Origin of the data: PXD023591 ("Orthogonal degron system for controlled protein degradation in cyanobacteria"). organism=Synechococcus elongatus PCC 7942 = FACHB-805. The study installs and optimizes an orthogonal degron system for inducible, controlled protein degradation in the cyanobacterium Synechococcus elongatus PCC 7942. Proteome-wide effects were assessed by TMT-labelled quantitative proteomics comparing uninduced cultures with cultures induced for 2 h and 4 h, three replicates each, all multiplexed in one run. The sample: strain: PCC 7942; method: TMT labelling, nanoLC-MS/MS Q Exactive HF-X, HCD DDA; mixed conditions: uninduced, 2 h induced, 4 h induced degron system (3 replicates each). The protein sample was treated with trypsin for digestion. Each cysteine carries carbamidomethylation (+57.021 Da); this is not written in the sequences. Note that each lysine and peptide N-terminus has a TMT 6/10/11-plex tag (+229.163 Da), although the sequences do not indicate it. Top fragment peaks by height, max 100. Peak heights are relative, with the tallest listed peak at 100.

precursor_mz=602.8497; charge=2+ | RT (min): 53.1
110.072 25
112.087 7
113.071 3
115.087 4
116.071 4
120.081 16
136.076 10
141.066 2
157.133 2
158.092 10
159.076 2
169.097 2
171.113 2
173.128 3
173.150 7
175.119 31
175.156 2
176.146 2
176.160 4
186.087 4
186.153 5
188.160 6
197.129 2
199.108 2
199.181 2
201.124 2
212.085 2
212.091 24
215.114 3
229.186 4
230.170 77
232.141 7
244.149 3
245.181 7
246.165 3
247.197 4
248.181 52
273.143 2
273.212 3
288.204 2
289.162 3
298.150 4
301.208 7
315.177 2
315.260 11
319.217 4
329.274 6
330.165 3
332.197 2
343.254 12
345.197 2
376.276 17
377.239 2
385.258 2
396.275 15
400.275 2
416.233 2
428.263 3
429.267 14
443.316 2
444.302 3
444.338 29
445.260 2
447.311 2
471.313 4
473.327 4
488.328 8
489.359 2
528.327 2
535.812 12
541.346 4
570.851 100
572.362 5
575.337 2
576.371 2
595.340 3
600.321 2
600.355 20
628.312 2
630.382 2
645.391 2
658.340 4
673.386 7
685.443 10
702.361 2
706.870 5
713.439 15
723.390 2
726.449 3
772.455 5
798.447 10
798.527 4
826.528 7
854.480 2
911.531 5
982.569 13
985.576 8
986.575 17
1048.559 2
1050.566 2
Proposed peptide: LGAEILM[Oxidation]GR (0.99)
Elemental formula: C49[13C]4H94N13[15N]O15S
Error: +0.0 ppm
Matched intensity: 43%
Bond coverage: 8 of 8
Measured neutral mass: 1203.685 Da
What each peak is:
immonium R-NH3: 112.087
y1-NH3: 158.092
y1: 175.119
y2-NH3: 215.114
whole tag: 230.170
y2: 232.141
y3-CH4SO: 315.177
a1: 315.260
b1: 343.254
b2: 400.275
y4-CH4SO: 428.263
a3: 443.316
b3: 471.313
y5-CH4SO: 541.346
precursor-CH4SO++: 570.851
a4: 572.362
b4: 600.355
a5: 685.443
b5: 713.439
y8-CH4SO: 798.447
a6: 798.527
b6: 826.528